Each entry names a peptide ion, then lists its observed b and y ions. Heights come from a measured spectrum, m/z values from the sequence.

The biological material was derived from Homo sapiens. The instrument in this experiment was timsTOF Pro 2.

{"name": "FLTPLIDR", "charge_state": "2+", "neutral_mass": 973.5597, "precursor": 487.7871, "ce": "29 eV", "mzs": [827.4985, 800.4553, 714.4145, 613.3668, 572.3442, 516.3140, 403.2299, 290.1459, 261.1598], "intensities": [39, 4, 100, 100, 23, 31, 49, 33, 27], "ion": ["y7+", "b7+", "y6+", "y5+", "b5+", "y4+", "y3+", "y2+", "b2+"]}

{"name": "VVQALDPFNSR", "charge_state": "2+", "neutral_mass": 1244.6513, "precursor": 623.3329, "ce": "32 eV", "mzs": [1047.5217, 919.4632, 848.4261, 735.3420, 626.3508, 620.3151, 523.2623, 511.3239, 398.2398, 376.1939, 327.2027, 262.1510], "intensities": [22, 34, 52, 17, 8, 100, 16, 19, 31, 16, 23, 20], "ion": ["y9+", "y8+", "y7+", "y6+", "b6+", "y5+", "y4+", "b5+", "b4+", "y3+", "b3+", "y2+"]}

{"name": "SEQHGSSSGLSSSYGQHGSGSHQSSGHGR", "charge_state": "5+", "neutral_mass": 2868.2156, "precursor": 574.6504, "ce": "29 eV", "mzs": [1290.5682, 1231.5186, 1057.4545, 1009.4558, 970.4225, 952.4344, 906.8915, 865.4023, 863.3754, 857.3384, 819.8594, 800.3170, 738.3278, 728.3434, 713.2849, 645.7878, 626.2529, 616.2629, 600.2849, 577.2583, 548.7476, 539.2208, 513.2528, 485.7149, 482.1994, 476.7208, 433.2048], "intensities": [26, 17, 5, 29, 23, 48, 17, 27, 39, 76, 44, 80, 46, 43, 29, 67, 39, 66, 100, 62, 42, 39, 33, 37, 35, 38, 49], "ion": ["y13+", "b13+", "b11+", "y10+", "b10+", "y9+", "y18++", "y8+", "y17++", "b9+", "y16++", "b8+", "y15++", "y7+", "b7+", "y13++", "b6+", "b13++", "y6+", "y12++", "y11++", "b5+", "y5+", "b10++", "b4+", "y9++", "y8++"]}

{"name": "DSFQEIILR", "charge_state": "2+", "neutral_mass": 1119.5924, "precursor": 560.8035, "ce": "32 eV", "mzs": [771.4723, 643.4138, 607.2358, 514.3712, 401.2871, 288.2030], "intensities": [57, 45, 58, 44, 65, 100], "ion": ["y6+", "y5+", "b5+", "y4+", "y3+", "y2+"]}

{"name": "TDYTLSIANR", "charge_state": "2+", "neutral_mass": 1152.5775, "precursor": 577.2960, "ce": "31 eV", "mzs": [1052.5371, 937.5101, 865.4302, 794.3931, 774.4468, 681.3090, 673.3992, 594.2770, 560.3151, 481.1929, 473.2831, 380.1452, 360.1990, 289.1619], "intensities": [9, 40, 4, 2, 100, 7, 41, 8, 22, 20, 12, 5, 5, 4], "ion": ["y9+", "y8+", "b8+", "b7+", "y7+", "b6+", "y6+", "b5+", "y5+", "b4+", "y4+", "b3+", "y3+", "y2+"]}

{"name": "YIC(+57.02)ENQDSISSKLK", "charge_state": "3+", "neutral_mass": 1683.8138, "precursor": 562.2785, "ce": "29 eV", "mzs": [1248.6431, 1119.6005, 1005.5575, 923.3564, 877.4989, 762.4720, 761.3825, 704.8405, 680.2708, 675.4399, 624.8251, 566.2279, 562.3559, 560.3038, 503.2824, 475.3239, 439.2531, 437.1853, 381.7396, 277.1547, 260.1969], "intensities": [41, 20, 47, 95, 41, 26, 65, 100, 68, 44, 72, 25, 83, 73, 64, 52, 35, 17, 71, 26, 46], "ion": ["y11+", "y10+", "y9+", "b7+", "y8+", "y7+", "y13++", "y12++", "b5+", "y6+", "y11++", "b4+", "y5+", "y10++", "y9++", "y4+", "y8++", "b3+", "y7++", "b2+", "y2+"]}

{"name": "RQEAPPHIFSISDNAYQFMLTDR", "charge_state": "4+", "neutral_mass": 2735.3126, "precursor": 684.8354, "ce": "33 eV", "mzs": [1460.6475, 1363.7117, 1276.6797, 1163.5956, 1144.5455, 1117.0284, 1076.5636, 1073.5084, 1051.5082, 977.9739, 960.9617, 929.4952, 913.9446, 910.4451, 904.4196, 832.4130, 816.4111, 796.8944, 782.3865, 739.8730, 687.3113, 682.3595, 679.3522, 638.8435, 635.3181, 582.3015, 582.2994, 538.7855, 537.2579, 504.2776, 485.2467, 465.2512, 414.2096, 408.7092, 391.1936, 340.1797, 291.6534, 290.1459], "intensities": [20, 14, 13, 13, 19, 14, 14, 28, 19, 15, 11, 17, 24, 57, 5, 77, 13, 17, 100, 42, 19, 40, 7, 17, 80, 41, 42, 26, 15, 40, 56, 14, 24, 23, 29, 17, 23, 24], "ion": ["y12+", "b12+", "b11+", "b10+", "y9+", "b19++", "b9+", "y8+", "b18++", "b17++", "y16++", "b8+", "b16++", "y7+", "y15++", "b15++", "b7+", "b14++", "y6+", "b13++", "y11++", "b12++", "b6+", "b11++", "y5+", "b10++", "b5+", "b9++", "y8++", "y4+", "b4+", "b8++", "b3+", "b7++", "y3+", "b6++", "b5++", "y2+"]}

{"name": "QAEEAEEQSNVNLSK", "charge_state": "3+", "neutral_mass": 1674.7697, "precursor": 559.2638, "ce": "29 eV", "mzs": [915.3690, 889.4738, 787.3104, 761.4152, 674.3832, 658.2679, 560.3402, 529.2253, 461.2718, 458.1881, 329.1456], "intensities": [17, 42, 25, 100, 55, 19, 49, 43, 17, 65, 47], "ion": ["b8+", "y8+", "b7+", "y7+", "y6+", "b6+", "y5+", "b5+", "y4+", "b4+", "b3+"]}

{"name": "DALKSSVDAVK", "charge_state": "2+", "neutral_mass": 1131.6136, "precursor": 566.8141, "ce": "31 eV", "mzs": [986.5153, 946.5568, 887.4469, 833.4727, 816.4098, 705.3777, 701.3828, 618.3457, 602.3144, 531.3137, 515.2824, 432.2453, 428.2504, 317.2183, 300.1554, 246.1812], "intensities": [12, 10, 35, 49, 33, 100, 13, 49, 14, 12, 25, 13, 14, 9, 13, 15], "ion": ["b10+", "y9+", "b9+", "y8+", "b8+", "y7+", "b7+", "y6+", "b6+", "y5+", "b5+", "y4+", "b4+", "y3+", "b3+", "y2+"]}

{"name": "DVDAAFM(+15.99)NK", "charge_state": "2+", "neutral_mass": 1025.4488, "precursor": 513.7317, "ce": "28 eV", "mzs": [812.3607, 766.3076, 697.3338, 626.2966, 555.2595, 401.1667, 261.1557], "intensities": [100, 43, 46, 43, 42, 27, 8], "ion": ["y7+", "b7+", "y6+", "y5+", "y4+", "b4+", "y2+"]}

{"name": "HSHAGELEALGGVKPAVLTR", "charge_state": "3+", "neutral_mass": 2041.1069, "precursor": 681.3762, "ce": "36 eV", "mzs": [1609.9271, 1386.7124, 1258.6174, 1181.7365, 1159.5491, 1110.6993, 1102.5276, 1045.5061, 997.6153, 953.0312, 940.5938, 932.4221, 909.5153, 883.9810, 883.5724, 861.3849, 840.9858, 827.4390, 805.4672, 784.5040, 776.9565, 742.3862, 732.3423, 712.4352, 656.4090, 655.8932, 619.2583, 591.3719, 580.2782, 559.3562, 555.8533, 551.7675, 523.2567, 499.3113, 488.3191, 470.8005, 466.7147, 433.1942, 431.1961, 392.7556, 389.2507, 366.6748, 362.1571, 328.7081, 310.1328, 276.1666], "intensities": [2, 2, 13, 2, 6, 12, 5, 5, 11, 8, 8, 15, 16, 16, 8, 11, 11, 9, 9, 20, 14, 10, 8, 9, 100, 4, 19, 8, 10, 11, 9, 7, 9, 18, 11, 21, 28, 6, 11, 12, 5, 13, 6, 19, 5, 4], "ion": ["y16+", "b14+", "b13+", "y12+", "b12+", "y11+", "b11+", "b10+", "y10+", "y19++", "y9+", "b9+", "y18++", "b18++", "y8+", "b8+", "y17++", "b17++", "y16++", "y7+", "y15++", "b15++", "b7+", "y14++", "y6+", "y13++", "b6+", "y12++", "b12++", "y5+", "y11++", "b11++", "b10++", "y10++", "y4+", "y9++", "b9++", "b4+", "b8++", "y7++", "y3+", "b7++", "b3+", "y6++", "b6++", "y2+"]}

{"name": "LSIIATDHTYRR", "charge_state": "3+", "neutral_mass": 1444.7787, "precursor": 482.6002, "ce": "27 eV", "mzs": [1115.5731, 948.4646, 732.3900, 666.8546, 623.3386, 595.3311, 566.7965, 558.2902, 510.2545, 474.7359, 366.6986], "intensities": [9, 39, 45, 82, 41, 46, 48, 43, 100, 46, 64], "ion": ["b10+", "y7+", "y5+", "y11++", "y10++", "y4+", "y9++", "b10++", "y8++", "y7++", "y5++"]}

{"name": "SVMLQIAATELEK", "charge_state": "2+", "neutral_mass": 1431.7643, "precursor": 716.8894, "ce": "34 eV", "mzs": [1246.6711, 1115.6306, 1002.5466, 874.4880, 761.4039, 743.4120, 690.3668, 672.3749, 619.3297, 559.2908, 431.2323, 318.1482], "intensities": [18, 15, 100, 99, 33, 7, 37, 35, 43, 47, 30, 41], "ion": ["y11+", "y10+", "y9+", "y8+", "y7+", "b7+", "y6+", "b6+", "y5+", "b5+", "b4+", "b3+"]}

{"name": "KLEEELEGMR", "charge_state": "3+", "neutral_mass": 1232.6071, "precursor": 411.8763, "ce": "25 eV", "mzs": [742.3981, 734.3502, 629.3141, 605.3076, 500.2715, 492.2235, 371.2289, 363.1809], "intensities": [18, 100, 45, 59, 91, 99, 97, 100], "ion": ["b6+", "y6+", "b5+", "y5+", "b4+", "y4+", "b3+", "y3+"]}